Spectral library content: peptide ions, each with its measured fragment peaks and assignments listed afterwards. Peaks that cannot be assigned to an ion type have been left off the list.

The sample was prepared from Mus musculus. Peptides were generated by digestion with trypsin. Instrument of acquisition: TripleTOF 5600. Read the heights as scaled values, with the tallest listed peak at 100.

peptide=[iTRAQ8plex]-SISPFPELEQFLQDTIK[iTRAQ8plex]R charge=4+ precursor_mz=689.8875
175.117[71.0%] y1
392.243[99.7%] b1
477.327[35.5%] a2
574.349[36.5%] b3-H2O
592.361[100.0%] b3
726.925[40.6%] y9²⁺
821.544[39.6%] y4
836.466[67.0%] b5
936.587[35.6%] y5
1177.708[47.5%] y7
1581.883[76.0%] y10
1921.053[86.7%] y13
Probability correct: 0.99

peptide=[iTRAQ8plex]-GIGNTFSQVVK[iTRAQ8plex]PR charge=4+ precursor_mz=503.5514
255.148[15.5%] y2-NH3
272.173[26.5%] y2
305.211[36.1%] cleaved tag
362.232[100.0%] b1
447.316[15.5%] a2
475.314[33.4%] b2
532.338[27.8%] b3
646.383[22.7%] b4
803.538[34.6%] y4
1117.692[23.0%] y7
Probability correct: 0.99

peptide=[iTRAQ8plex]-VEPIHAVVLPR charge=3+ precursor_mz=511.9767
110.071[100.0%] imm H
171.112[26.3%] AV internal
175.119[16.6%] y1
181.109[8.9%] HA-CO internal
209.104[23.5%] HA internal
255.143[37.3%] y2-NH3
270.180[15.0%] AVV internal
272.171[21.9%] y2
305.210[43.4%] cleaved tag
308.168[8.9%] HAV internal
368.230[6.4%] y3-NH3
376.280[12.1%] a1
404.276[87.9%] b1
407.242[11.2%] HAVV internal
476.277[9.2%] b6²⁺
484.324[21.4%] y4
505.334[8.9%] a2
533.320[87.9%] b2
583.392[38.5%] y5
630.369[17.0%] b3
654.432[69.3%] y6
715.459[25.8%] a4
743.457[38.2%] b4
791.485[22.7%] y7
880.517[13.7%] b5
904.581[7.6%] y8
Probability correct: 0.90

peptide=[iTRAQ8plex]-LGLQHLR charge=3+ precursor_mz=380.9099
101.072[7.5%] imm Q
110.072[50.4%] imm H
158.093[15.3%] y1-NH3
175.120[52.1%] y1
271.176[10.1%] y2-NH3
288.204[30.9%] y2
305.211[100.0%] cleaved tag
379.210[9.6%] LQH internal
390.301[12.3%] a1
408.237[17.1%] y3-NH3
418.291[51.2%] b1
425.260[58.2%] y3
475.311[83.5%] b2
535.307[11.0%] y4-H2O
536.293[35.1%] y4-NH3
553.320[49.5%] y4
560.399[8.9%] a3
588.412[9.5%] b3
723.427[20.8%] y6
836.504[6.0%] b5-NH3
Probability correct: 0.99

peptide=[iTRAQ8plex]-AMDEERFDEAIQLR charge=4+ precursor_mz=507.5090
104.054[23.8%] imm M
158.090[19.7%] y1-NH3
175.122[60.1%] y1
305.213[30.6%] cleaved tag
376.246[100.0%] b1
416.261[48.9%] y3
548.249[19.7%] ERFD internal
600.380[22.4%] y5
711.425[17.1%] y6-H2O
751.364[13.5%] b4
844.458[15.3%] y7
1298.583[33.2%] b8
1405.725[20.8%] y11
1427.651[25.7%] b9
1520.729[21.4%] y12
Probability correct: 0.99

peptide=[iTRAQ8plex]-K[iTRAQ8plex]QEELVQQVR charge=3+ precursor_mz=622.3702
112.086[35.9%] imm R-NH3
157.107[22.1%] y1-H2O
175.117[41.4%] y1
257.164[35.4%] y2-NH3
369.253[25.9%] b1²⁺
402.242[22.8%] y3
497.814[24.9%] b3²⁺
513.283[22.8%] y4-NH3
530.306[69.4%] y4
629.380[63.6%] y5
742.456[52.8%] y6
853.485[58.3%] y7-H2O
871.490[66.8%] y7
1000.536[47.0%] y8
1111.576[33.9%] y9-NH3
1123.644[66.5%] b4
1128.603[100.0%] y9
1335.824[30.4%] b6
1463.865[24.9%] b7
Probability correct: 0.99